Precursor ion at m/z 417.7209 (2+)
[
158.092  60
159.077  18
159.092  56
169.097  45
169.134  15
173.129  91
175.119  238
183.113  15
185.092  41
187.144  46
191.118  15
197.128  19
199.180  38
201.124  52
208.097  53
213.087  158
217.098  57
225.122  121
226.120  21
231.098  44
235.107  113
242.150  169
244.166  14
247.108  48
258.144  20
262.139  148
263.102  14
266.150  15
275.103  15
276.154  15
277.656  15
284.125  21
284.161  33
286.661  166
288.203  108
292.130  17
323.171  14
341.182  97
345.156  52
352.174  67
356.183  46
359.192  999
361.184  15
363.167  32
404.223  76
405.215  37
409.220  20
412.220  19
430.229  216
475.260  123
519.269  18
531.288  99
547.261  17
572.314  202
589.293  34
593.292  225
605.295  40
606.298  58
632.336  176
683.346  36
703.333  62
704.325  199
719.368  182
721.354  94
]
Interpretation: IQYAPDK, 0.99
Theoretical neutral mass: 833.4283 Da; Mass error: -1.3 ppm; Intensity explained: 52%; Measured neutral mass: 833.427 Da; Residues whose order the peaks leave open: D6-K7
Fragment ions:
ion	m/z
int AP	169.097
int PD-CO	185.092
int PD	213.087
b2-NH3	225.122
int YA	235.107
b2	242.150
y2	262.139
int APD	284.125
int QY	292.130
y3-H2O	341.182
y6-H2O++	352.174
y3	359.192
int QYA	363.167
b3	405.215
y4-H2O	412.220
y4	430.229
y5	593.292
y6-NH3	704.325
y6	721.354
Probably co-isolated: ISTLGGER (2+), giving y1 175.119, b2 201.124, y3 361.184, y5 531.288, y6 632.336, y7 719.368

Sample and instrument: The study's record names Alteromonas macleodii and Ruegeria pomeroyi DSS-3. Sample details: strain: DSS-3; material: cells; medium: acetate. The digestion used trypsin. MS instrument: Orbitrap Fusion.